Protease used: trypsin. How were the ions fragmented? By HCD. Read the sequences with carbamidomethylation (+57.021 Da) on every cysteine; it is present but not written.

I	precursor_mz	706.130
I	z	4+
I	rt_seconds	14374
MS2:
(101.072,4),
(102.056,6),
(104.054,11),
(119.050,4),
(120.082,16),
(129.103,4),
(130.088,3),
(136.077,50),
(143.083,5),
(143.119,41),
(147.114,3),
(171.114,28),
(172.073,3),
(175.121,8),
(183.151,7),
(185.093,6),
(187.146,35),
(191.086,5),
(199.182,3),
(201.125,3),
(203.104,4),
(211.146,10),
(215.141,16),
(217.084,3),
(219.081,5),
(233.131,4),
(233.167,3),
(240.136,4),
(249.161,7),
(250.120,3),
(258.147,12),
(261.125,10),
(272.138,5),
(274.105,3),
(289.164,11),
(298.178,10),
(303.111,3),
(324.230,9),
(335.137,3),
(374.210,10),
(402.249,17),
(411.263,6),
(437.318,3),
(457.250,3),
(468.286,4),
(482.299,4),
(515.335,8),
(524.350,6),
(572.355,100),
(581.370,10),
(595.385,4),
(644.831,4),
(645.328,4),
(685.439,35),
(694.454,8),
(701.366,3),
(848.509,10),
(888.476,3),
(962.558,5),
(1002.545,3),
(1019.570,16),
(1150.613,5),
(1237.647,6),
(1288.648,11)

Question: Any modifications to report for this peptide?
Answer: No, there is none to report.

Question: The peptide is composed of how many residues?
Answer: Number of residues: 27.

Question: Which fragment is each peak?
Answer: 175.121 (y(1)); 289.164 (y(2)); 402.249 (y(3)); 515.335 (y(4)); 572.355 (y(5)); 685.439 (y(6)); 848.509 (y(7)); 962.558 (y(8)); 1019.570 (y(9)); 1150.613 (y(10)); 1237.647 (y(11)); 171.114 (b(2)); 258.147 (b(3)); 468.286 (b(5)); 581.370 (b(6)); 694.454 (b(7)); 272.138 (y(2)-NH3); 1002.545 (y(9)-NH3); 240.136 (b(3)-H2O); 143.119 (a(2)); 172.073 (internal GN); 183.151 (internal PL-CO); 185.093 (internal SP); 187.146 (internal LT-CO); 191.086 (internal SM-CO); 201.125 (internal LS); 203.104 (internal TT); 211.146 (internal PL); 215.141 (internal LT); 217.084 (internal SE); 219.081 (internal SM); 274.105 (internal SEG); 298.178 (internal SPL); 324.230 (internal PLL); 335.137 (internal GNY); 411.263 (internal SPLL); 437.318 (internal PLLL); 102.056 (Imm-E); 104.054 (Imm-M); 136.077 (Imm-Y)

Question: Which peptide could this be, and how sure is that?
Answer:
#1 AVSPLLLTTTNSSEGLSMGNYIGLINR (prob. 99%)

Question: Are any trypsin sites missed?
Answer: The peptide contains none.